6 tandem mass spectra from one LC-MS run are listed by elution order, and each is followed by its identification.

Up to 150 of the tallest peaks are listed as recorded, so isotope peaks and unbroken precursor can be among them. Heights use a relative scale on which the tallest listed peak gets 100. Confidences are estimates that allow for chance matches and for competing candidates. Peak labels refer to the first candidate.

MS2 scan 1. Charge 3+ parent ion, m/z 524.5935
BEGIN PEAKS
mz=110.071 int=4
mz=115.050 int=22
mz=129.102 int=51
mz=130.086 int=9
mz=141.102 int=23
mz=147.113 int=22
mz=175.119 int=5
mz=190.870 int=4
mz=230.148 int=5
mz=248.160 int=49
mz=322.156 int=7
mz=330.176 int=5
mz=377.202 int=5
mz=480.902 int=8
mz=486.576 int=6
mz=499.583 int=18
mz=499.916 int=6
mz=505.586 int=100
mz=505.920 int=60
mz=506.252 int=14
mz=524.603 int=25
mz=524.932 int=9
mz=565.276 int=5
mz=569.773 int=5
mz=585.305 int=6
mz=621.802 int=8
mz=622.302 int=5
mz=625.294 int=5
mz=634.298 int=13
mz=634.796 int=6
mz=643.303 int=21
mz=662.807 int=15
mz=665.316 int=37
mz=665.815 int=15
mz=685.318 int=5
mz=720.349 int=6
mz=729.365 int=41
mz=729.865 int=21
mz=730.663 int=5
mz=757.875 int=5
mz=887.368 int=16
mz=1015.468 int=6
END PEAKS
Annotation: y1 +K 147.113, y2 +T 248.160, y3 +E 377.202, y5 +HE 643.303, y5++ 322.156, y7 +ED 887.368, y8 +K 1015.468, y10++ +NL 621.802, y11++ +S 665.316, b2 +K[GG]S 330.176, b10++ 662.807, y1-H2O 129.102, y1-NH3 130.086, y2-H2O 230.148, y5-H2O 625.294, Imm-H 110.071, y10++ M+1 622.302, y11++ M+1 665.815
Likeliest peptide: K[GG]SNLKEDHEETK
ID confidence: 0.99
Lower-ranked matches: none
Modified residues: a diglycine remnant of ubiquitin on K1
Intensity explained: 41%
Protein's organism: Mus musculus

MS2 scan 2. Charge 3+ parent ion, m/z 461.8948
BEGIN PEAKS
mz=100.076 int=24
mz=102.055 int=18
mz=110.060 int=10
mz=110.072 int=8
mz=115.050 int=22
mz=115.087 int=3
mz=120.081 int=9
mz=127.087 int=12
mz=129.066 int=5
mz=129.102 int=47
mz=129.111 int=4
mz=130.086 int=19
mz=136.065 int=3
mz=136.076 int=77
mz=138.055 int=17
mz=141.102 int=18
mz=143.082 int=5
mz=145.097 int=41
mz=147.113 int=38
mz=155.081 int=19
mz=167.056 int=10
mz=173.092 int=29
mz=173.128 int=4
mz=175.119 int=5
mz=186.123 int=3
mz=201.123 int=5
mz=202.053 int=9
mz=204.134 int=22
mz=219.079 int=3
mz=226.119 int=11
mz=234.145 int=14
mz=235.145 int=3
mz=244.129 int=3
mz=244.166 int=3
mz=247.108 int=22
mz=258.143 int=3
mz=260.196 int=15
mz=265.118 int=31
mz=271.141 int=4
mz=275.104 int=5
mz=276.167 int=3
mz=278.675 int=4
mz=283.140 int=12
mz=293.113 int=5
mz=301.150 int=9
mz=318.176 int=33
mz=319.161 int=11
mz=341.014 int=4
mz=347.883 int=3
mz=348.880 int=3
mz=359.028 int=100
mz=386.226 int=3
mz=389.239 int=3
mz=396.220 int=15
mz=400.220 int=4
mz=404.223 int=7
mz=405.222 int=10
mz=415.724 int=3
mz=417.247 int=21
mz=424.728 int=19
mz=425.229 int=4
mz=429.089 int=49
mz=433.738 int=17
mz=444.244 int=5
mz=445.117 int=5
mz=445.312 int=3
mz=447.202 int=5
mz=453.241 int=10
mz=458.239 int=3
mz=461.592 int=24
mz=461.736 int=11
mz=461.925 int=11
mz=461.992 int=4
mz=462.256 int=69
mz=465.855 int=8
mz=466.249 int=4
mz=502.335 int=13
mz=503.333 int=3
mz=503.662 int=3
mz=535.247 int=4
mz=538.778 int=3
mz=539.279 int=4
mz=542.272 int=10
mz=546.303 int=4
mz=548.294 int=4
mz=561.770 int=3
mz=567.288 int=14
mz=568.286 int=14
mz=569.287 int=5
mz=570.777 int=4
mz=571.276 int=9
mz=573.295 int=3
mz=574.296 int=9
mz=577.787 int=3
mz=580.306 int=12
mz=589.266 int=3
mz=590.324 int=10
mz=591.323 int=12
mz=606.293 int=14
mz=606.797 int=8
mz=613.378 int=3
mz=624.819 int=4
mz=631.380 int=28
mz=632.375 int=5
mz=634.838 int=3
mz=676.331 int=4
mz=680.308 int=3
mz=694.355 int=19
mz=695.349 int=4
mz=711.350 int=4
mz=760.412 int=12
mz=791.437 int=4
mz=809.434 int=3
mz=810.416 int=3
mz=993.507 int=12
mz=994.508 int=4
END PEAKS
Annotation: y1 +K 147.113, y2 +G 204.134, y3 +N 318.176, y4 +V 417.247, y5 +Y 580.306, y6 +N 694.355, y8 +GK[GG] 993.507, y9++ +M[Oxidation] 570.777, y10++ +A 606.293, b2 +AT 173.092, b3 +A 244.129, y1-H2O 129.102, y1-NH3 130.086, y2-H2O 186.123, y3-NH3 301.150, y4-NH3 400.220, y9-CH4SO++ 538.778, y10-CH4SO++ 574.296, b2-H2O 155.081, b3-H2O 226.119, a2 145.097, int VNG 271.141, int M[Oxidation]GK[GG] 447.202, Imm-Y 136.076, y9-CH4SO++ M+1 539.279, y10++ M+1 606.797, y8 M+1 994.508
Likeliest peptide: ATAM[Oxidation]GK[GG]NYVNGK
ID confidence: 0.99
Lower-ranked matches: none
Modified residues: oxidation on M4 and a diglycine remnant of ubiquitin on K6
Intensity explained: 34%
Protein's organism: Mus musculus

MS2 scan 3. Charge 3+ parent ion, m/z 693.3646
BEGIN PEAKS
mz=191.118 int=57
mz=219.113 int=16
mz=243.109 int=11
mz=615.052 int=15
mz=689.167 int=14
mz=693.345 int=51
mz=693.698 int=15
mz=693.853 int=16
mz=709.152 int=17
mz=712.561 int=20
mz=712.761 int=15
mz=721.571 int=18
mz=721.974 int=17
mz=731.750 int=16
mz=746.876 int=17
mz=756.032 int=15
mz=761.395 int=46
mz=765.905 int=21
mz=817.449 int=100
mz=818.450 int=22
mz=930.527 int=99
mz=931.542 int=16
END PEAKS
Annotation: y8 817.449, y9 +I 930.527, y14++ 765.905, b2 +FA 219.113, b6 761.395, a2 191.118, int NQ 243.109, y8 M+1 818.450
Likeliest peptide: FASK[GG]VNQC[Carbamidomethyl]VIGTAQANKK
ID confidence: 0.90
Lower-ranked matches: none
Modified residues: a diglycine remnant of ubiquitin on K4 and carbamidomethylation on C8
Intensity explained: 59%

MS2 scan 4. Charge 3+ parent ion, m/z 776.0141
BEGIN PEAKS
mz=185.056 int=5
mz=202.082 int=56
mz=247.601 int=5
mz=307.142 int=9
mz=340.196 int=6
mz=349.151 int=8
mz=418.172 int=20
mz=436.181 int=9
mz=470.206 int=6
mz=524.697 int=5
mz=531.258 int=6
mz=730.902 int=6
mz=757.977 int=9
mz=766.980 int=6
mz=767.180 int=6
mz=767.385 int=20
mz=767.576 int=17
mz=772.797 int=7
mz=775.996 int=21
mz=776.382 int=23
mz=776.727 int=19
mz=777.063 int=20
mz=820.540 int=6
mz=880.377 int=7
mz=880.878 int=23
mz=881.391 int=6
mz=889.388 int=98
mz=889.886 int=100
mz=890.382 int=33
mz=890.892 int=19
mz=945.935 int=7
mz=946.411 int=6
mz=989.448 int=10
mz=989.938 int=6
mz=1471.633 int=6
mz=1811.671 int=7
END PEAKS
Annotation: y2 +C[Carbamidomethyl]K 307.142, y3 +Y 470.206, y14++ 889.388, y15++ +I 945.935, y16++ +S 989.448, b2 +SN 202.082, b3 +F 349.151, b4 +S 436.181, y14-H2O++ 880.377, y14-NH3++ 880.878, b2-NH3 185.056, b4-H2O 418.172, b5-H2O 531.258, int PK[GG] 340.196, y14++ M+1 889.886, y14++ M+2 890.382
Likeliest peptide: SNFSIPK[GG]ANHSHSGDYYC[Carbamidomethyl]K
ID confidence: 0.90
Lower-ranked matches: none
Modified residues: a diglycine remnant of ubiquitin on K7 and carbamidomethylation on C18
Intensity explained: 65%

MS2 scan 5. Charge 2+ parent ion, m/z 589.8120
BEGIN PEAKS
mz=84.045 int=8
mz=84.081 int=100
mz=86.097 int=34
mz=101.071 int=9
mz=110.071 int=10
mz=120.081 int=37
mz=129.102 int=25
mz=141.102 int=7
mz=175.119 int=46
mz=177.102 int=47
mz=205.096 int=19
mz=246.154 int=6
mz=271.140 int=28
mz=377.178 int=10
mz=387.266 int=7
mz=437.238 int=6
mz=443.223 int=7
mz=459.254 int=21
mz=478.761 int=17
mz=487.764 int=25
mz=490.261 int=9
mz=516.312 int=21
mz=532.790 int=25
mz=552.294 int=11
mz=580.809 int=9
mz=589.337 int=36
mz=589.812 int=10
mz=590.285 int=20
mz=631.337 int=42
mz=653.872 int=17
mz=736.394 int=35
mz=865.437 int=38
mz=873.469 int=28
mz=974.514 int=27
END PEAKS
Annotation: y1 +R 175.119, y3 +VI 387.266, y4 +E 516.312, y5 +D 631.337, y6 +K[GG] 873.469, y6++ 437.238, y7 +T 974.514, y7++ 487.764, b2 +GF 205.096, y7-H2O++ 478.761, y8-H2O++ 552.294, a2 177.102, prec-H2O++ 580.809, prec++ 589.812, Imm-E-H2O 84.045, Imm-L/I 86.097, Imm-F 120.081
Likeliest peptide: GFTK[GG]DEVIR
ID confidence: 0.99
Lower-ranked matches: none
Modified residues: a diglycine remnant of ubiquitin on K4
Intensity explained: 49%
Protein's organism: Mus musculus

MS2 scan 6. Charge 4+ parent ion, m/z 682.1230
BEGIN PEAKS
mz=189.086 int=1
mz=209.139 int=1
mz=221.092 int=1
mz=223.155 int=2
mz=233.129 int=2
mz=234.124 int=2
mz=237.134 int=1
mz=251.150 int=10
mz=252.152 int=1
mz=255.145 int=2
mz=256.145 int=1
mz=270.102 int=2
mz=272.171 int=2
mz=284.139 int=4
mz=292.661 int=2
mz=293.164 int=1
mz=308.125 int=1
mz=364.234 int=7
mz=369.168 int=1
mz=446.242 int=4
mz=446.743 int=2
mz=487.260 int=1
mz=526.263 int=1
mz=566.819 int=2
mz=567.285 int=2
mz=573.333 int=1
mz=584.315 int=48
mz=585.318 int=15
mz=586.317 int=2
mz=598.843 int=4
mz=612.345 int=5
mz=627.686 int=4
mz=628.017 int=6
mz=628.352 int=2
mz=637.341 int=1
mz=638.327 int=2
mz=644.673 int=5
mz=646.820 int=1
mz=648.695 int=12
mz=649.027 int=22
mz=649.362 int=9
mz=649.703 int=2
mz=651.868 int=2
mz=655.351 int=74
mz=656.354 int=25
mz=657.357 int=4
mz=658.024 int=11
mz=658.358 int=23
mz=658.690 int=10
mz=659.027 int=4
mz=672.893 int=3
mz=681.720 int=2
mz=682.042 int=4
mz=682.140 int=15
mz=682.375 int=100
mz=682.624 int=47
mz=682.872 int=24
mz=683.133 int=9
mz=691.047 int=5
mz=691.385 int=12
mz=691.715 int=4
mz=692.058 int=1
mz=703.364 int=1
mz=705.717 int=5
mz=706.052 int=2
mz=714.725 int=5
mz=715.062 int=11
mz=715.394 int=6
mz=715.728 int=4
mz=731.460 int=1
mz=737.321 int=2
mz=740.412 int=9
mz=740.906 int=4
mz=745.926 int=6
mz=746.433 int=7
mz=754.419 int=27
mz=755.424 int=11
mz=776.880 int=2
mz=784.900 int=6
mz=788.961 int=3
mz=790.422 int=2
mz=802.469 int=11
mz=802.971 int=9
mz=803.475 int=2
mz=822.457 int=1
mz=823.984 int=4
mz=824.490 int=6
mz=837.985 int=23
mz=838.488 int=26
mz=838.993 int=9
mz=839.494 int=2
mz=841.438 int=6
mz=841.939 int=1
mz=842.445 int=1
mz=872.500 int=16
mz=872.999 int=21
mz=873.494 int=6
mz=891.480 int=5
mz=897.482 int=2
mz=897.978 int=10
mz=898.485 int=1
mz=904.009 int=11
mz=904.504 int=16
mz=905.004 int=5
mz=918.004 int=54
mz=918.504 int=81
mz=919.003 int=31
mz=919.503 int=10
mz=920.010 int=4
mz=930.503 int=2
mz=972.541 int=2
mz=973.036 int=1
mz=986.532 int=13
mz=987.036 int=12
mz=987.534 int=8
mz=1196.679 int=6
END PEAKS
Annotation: y2 +PR 272.171, y4 +TN 487.260, y5 +P 584.315, y5++ 292.661, y6 +A 655.351, y7 +V 754.419, y8 +H 891.480, y8++ 446.242, y9++ +C[Carbamidomethyl] 526.263, b6 612.345, b13++ 745.926, b14++ +L 802.469, b15++ +A 837.985, b16++ +C[Carbamidomethyl] 918.004, b17++ +H 986.532, b17+++ 658.024, b18+++ +V 691.047, b19+++ +A 714.725, y2-NH3 255.145, y5-NH3 567.285, y6-H2O 637.341, y6-NH3 638.327, int HV-CO 209.139, int HV 237.134, y5++ M+1 293.164, y8++ M+1 446.743, y5 M+1 585.318, y5 M+2 586.317, y6 M+1 656.354, y6 M+2 657.357, b17+++ M+1 658.358, b17+++ M+2 658.690, b17+++ M+3 659.027, b19+++ M+1 715.062, b19+++ M+2 715.394, b19+++ M+3 715.728, b13++ M+1 746.433, y7 M+1 755.424, b14++ M+1 802.971, b14++ M+2 803.475, b15++ M+1 838.488, b15++ M+2 838.993, b15++ M+3 839.494, b16++ M+1 918.504, b16++ M+2 919.003, b16++ M+3 919.503, b17++ M+1 987.036, b17++ M+2 987.534
Likeliest peptide: ALGVRDLSYRLVFLAC[Carbamidomethyl]HVAPTNPR
ID confidence: 0.90
Lower-ranked matches: none
Modified residues: carbamidomethylation on C16
Intensity explained: 56%
Protein's organism: Mus musculus

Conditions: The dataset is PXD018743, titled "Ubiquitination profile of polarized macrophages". Sample: Mus musculus. Conditions of this sample: material: macrophages; treatment: interleukin-4; extract: K-ε-GG ubiquitin remnant peptide enrichment. Protease used: trypsin. Acquisition: HCD on Q Exactive.